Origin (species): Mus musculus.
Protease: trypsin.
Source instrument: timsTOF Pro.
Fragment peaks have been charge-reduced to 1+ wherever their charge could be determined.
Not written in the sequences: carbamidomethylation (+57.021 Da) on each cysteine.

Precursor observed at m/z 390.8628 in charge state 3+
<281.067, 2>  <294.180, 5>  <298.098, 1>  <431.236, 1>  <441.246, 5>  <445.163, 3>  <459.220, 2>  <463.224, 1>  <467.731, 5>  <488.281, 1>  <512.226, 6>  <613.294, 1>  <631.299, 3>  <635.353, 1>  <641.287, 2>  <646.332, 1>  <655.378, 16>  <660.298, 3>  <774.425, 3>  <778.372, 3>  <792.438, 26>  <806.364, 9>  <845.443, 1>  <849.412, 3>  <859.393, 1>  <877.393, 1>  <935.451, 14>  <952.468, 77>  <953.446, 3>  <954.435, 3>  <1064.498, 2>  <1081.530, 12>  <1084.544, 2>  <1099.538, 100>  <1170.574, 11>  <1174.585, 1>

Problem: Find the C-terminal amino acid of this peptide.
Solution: Lysine [K].

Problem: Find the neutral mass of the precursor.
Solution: Neutral mass = 3 × (m/z − 1.00728) = 1169.567 Da.

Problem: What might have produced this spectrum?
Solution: AFCHK[+86.0368]FFK, probability 90%

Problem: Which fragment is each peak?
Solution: {"y2": 294.180, "internal CH": 298.098, "y3": 441.246, "internal FCH": 445.163, "internal CHK[+86.0368]": 512.226, "internal HK[+86.0368]FF": 646.332, "y4": 655.378, "y5": 792.438, "b6-H2O": 859.393, "b6": 877.393, "y6-NH3": 935.451, "y6": 952.468, "y7": 1099.538, "p": 1170.574}

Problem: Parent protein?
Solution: UDP-glucuronosyltransferase 1A7 (Ugt1a7, Q6ZQM8), residues 219 to 226.